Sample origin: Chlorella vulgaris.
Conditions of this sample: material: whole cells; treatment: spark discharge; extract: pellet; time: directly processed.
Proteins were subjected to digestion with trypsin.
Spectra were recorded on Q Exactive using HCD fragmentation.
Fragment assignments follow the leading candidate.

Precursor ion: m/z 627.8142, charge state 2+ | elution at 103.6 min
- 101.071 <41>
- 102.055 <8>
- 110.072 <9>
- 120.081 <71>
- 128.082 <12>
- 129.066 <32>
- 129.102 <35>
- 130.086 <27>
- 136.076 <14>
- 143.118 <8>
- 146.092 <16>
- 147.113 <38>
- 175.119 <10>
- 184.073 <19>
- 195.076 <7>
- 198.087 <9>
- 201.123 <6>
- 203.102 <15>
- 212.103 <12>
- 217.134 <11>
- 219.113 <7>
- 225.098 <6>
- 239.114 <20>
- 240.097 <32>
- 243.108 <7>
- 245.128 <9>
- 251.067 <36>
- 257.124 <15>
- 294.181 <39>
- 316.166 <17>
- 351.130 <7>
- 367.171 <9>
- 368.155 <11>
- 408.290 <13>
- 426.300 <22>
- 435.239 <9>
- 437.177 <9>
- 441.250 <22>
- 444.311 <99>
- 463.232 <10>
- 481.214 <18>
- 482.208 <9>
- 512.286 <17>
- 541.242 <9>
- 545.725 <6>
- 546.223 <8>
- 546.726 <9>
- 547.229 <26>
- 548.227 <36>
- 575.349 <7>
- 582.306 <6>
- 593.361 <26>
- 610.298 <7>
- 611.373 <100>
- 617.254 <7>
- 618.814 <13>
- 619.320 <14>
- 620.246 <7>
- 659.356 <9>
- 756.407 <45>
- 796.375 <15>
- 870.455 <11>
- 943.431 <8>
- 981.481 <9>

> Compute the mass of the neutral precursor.
First m/z − 1.00728, then × 2: 1253.614 Da.

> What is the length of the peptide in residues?
Its length is 10 residues.

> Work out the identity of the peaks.
101.071 → a1
120.081 → immonium F
129.102 → y1-18
130.086 → y1-17
147.113 → y1
239.114 → b2-18
240.097 → b2-17
257.124 → b2
294.181 → y2
316.166 → int. PFA
367.171 → b3-18
368.155 → b3-17
441.250 → y3
463.232 → int. PFAF
481.214 → b4-18
512.286 → y4
610.298 → int. PFAFF
618.814 → precursor-18^2
619.320 → precursor-18^2 13C
659.356 → y5
756.407 → y6
796.375 → b7-18
870.455 → y7
981.481 → y8-17

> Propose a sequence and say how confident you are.
1) QQQNPFAFFK (99%)

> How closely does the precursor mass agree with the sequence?
That is an error of -4.3 ppm, since the calculated m/z is 627.8169.

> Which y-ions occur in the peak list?
y1, y2, y3, y4, y5, y6 and y7.

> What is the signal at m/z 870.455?
The peak at m/z 870.455 comes from y7, that is, the last 7 residues (NPFAFFK), charge 1+.

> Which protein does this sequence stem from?
NAD(P)-binding domain-containing protein (D9Q98_010055, A0A9D4TN01), residues 600 to 609.